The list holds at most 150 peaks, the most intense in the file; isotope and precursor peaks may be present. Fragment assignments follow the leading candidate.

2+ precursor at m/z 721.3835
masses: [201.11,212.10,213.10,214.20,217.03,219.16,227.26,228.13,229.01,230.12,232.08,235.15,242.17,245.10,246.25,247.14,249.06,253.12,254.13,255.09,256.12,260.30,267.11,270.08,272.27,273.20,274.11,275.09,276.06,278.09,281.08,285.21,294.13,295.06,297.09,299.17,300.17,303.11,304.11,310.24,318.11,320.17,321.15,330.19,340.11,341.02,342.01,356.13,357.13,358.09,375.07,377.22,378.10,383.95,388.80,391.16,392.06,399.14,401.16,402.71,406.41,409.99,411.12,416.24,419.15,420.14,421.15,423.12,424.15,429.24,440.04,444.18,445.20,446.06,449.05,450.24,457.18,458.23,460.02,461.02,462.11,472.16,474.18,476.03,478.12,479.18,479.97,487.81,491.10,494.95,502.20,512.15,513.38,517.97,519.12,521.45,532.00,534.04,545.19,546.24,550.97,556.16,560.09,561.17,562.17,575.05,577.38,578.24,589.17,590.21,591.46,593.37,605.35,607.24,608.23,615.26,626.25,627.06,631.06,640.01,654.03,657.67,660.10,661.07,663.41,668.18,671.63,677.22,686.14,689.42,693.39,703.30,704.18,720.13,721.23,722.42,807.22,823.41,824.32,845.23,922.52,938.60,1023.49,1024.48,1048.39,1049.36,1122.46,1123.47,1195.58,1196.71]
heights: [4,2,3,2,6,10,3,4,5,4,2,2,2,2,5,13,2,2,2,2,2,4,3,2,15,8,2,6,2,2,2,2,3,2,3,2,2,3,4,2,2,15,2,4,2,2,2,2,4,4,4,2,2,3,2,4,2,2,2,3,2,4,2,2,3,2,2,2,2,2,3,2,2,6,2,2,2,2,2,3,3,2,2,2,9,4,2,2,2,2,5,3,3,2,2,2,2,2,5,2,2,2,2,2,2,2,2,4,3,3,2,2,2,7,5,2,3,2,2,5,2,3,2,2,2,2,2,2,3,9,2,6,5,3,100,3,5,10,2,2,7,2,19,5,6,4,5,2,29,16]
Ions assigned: 246.25 (y2 +VK) | 375.07 (y3 +E) | 446.06 (y4 +A) | 545.19 (y5 +V) | 823.41 (y7 +YD) | 922.52 (y8 +V) | 1023.49 (y9 +T) | 1122.46 (y10 +V) | 320.17 (b3 +TAF) | 419.15 (b4 +V) | 228.13 (y2-18) | 429.24 (y4-17) | 401.16 (b4-18) | 502.20 (b5-18) | 391.16 (a4) | 546.24 (y5+i) | 824.32 (y7+i) | 1024.48 (y9+i) | 1123.47 (y10+i)
Candidates:
1. TAFVTVYDVAEVK (prob. 99%)
PTMs: none
Formula: C67H104N14O21
Intensity explained: 17%
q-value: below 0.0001
Source protein: UPF0750 membrane protein YdeO (ydeO, P96672)
Neutral mass: 1440.752 Da

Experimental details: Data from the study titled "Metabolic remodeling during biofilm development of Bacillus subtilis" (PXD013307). This sample is of Bacillus subtilis subsp. subtilis NCIB 3610 = ATCC 6051 = DSM 10 origin. The sample: strain: NCIB 3610; material: pellicle biofilm cells; time: 28 h. The digesting enzyme was trypsin. Fragmentation type: HCD. Expect fragment mass errors of up to 0.5 m/z.